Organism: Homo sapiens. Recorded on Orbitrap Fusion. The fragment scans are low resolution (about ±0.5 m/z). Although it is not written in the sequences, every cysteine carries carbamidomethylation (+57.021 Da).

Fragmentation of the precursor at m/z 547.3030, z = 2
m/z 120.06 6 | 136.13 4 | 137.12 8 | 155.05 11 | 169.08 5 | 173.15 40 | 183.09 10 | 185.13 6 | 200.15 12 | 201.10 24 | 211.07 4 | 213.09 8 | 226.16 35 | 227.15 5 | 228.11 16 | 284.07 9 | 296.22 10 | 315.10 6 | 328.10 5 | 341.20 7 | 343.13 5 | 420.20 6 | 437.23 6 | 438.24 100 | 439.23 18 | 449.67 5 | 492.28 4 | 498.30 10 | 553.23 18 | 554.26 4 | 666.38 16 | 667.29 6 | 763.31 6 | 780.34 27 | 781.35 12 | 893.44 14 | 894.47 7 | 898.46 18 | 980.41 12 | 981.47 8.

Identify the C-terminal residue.
Lysine [K].

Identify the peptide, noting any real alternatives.
LSLNIDPDAK[+8.0142] 99%

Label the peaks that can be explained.
438.24 = y4; 173.15 = a2; 226.16 = y2; 780.34 = y7; 201.10 = b2; 553.23 = y5; 439.23 = y4 isotope; 666.38 = y6; 893.44 = y8; 781.35 = y7 isotope; 980.41 = y9; 155.05 = y1; 183.09 = b2-18; 296.22 = b3-18; 137.12 = y1-18; 981.47 = y9 isotope; 341.20 = y3; 894.47 = y8 isotope; 420.20 = y4-18; 763.31 = y7-17; 667.29 = y6 isotope; 554.26 = y5 isotope

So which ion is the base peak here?
The identity of the m/z 438.24 peak is y4: the last 4 residues (PDAK), charge 1+.

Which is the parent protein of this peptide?
Endoplasmin (HSP90B1, P14625), residues 745 to 754.